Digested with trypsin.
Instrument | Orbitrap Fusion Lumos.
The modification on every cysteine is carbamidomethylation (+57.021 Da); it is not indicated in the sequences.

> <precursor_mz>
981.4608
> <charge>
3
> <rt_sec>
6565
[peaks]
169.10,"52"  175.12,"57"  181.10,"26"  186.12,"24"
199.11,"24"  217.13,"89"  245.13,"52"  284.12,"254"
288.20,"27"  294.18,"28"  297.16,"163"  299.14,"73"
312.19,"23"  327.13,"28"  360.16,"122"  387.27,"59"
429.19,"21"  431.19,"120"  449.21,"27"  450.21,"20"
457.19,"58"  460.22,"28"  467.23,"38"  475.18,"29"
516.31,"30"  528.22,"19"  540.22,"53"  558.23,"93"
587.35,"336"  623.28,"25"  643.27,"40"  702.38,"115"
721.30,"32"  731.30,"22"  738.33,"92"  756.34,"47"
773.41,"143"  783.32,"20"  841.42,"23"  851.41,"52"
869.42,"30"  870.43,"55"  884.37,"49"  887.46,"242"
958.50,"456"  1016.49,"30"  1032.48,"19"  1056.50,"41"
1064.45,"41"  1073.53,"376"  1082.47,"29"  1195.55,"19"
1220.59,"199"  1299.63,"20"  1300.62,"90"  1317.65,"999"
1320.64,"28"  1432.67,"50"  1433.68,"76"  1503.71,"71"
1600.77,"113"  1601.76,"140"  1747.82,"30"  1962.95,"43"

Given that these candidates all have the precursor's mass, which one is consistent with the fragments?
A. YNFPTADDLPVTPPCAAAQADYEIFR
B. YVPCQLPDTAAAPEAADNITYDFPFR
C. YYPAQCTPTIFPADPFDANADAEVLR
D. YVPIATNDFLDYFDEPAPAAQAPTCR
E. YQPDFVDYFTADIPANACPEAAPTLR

Answer: C

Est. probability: 0.99
Peak identities:
169.10 → internal-PA
175.12 → y1
181.10 → internal-TP-18
199.11 → internal-TP
217.13 → internal-FP-28
245.13 → internal-FP
284.12 → internal-PAD
288.20 → y2
294.18 → y5(2+)
297.16 → internal-PAQ
299.14 → a2
312.19 → internal-PTI
327.13 → b2
360.16 → internal-DPF
387.27 → y3
431.19 → internal-FPAD
457.19 → internal-PAQC
460.22 → internal-YPAQ
475.18 → internal-DPFD
516.31 → y4
558.23 → internal-PAQCT
587.35 → y5
623.28 → b5
643.27 → internal-PADPFD
702.38 → y6
773.41 → y7
783.32 → b6
870.43 → y8-17
884.37 → b7
887.46 → y8
958.50 → y9
1056.50 → y10-17
1064.45 → b9-18
1073.53 → y10
1082.47 → b9
1195.55 → b10
1220.59 → y11
1299.63 → y12-18
1300.62 → y12-17
1317.65 → y12
1432.67 → y13
1433.68 → y13 isotope
1503.71 → y14
1600.77 → y15
1601.76 → y15 isotope
1747.82 → y16